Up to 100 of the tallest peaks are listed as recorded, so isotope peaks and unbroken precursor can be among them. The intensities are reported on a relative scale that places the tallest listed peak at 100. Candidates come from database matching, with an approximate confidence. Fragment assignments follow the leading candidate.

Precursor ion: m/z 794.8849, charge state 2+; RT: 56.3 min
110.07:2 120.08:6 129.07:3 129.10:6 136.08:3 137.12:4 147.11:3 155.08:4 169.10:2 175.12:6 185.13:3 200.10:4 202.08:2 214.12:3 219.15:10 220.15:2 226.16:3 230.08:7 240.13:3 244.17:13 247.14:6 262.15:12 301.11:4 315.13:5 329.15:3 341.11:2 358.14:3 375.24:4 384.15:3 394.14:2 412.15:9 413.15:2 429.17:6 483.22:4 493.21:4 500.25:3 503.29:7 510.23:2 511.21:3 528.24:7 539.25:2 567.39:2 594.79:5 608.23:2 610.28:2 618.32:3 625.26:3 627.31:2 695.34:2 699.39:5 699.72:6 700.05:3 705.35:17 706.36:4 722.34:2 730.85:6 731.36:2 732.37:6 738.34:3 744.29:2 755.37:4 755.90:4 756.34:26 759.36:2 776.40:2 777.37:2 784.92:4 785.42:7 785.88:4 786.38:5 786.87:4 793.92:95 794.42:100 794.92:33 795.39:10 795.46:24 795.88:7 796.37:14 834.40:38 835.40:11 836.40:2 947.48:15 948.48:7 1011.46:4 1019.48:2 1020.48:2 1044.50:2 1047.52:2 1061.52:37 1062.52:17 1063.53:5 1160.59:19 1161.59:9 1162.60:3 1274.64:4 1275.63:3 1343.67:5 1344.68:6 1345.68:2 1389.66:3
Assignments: 834.40 is y7, 1061.52 is y9, 1160.59 is y10, 1062.52 is y9 isotope, 705.35 is y6, 947.48 is y8, 262.15 is y2, 835.40 is y7 isotope, 1161.59 is y10 isotope, 412.15 is b5-NH3, 948.48 is y8 isotope, 528.24 is b6, 230.08 is int(N(+0.98)N), 503.29 is y4, 730.85 is y13++, 429.17 is b5, 175.12 is y1, 786.38 is precursor-NH3++, 315.13 is b4, 1063.53 is y9 2nd isotope, 200.10 is b3, 375.24 is y3, 755.37 is b8, 786.87 is precursor-NH3++ isotope, 706.36 is y6 isotope, 1274.64 is y11, 301.11 is int(AN(+0.98)N), 785.88 is precursor-H2O++, 511.21 is b6-NH3, 214.12 is int(NV), 329.15 is int(N(+0.98)NV), 129.07 is b2, 625.26 is b7-NH3, 618.32 is y5, 1389.66 is y12, 1162.60 is y10 2nd isotope, 738.34 is b8-NH3, 1275.63 is y11 isotope, 500.25 is a6, 358.14 is int(GAN(+0.98)N), 731.36 is y13++ isotope, 836.40 is y7 2nd isotope, 1044.50 is y9-NH3, 759.36 is y14++, 413.15 is b5-NH3 isotope, 695.34 is y12++, 202.08 is int(N(+0.98)N-CO), 510.23 is b6-H2O, 722.34 is y13-NH3++
Peptide: AGAN(+0.98)NVNIESDQISR (99%)
Theoretical neutral mass: 1587.7489 Da | Share of listed intensity explained: 41% | Cleavages seen: 14 of 14 | Observed mass: 1587.755 Da

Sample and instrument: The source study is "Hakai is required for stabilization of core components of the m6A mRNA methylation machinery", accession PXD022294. In terms of species, the sample is from Drosophila melanogaster. Recorded for this sample: strain: S2R+; material: cells; silac mix: Hakai knockdown (heavy) vs lacZ control knockdown (light), forward. Cleaved with trypsin. Spectra were recorded on Q Exactive Plus using HCD fragmentation.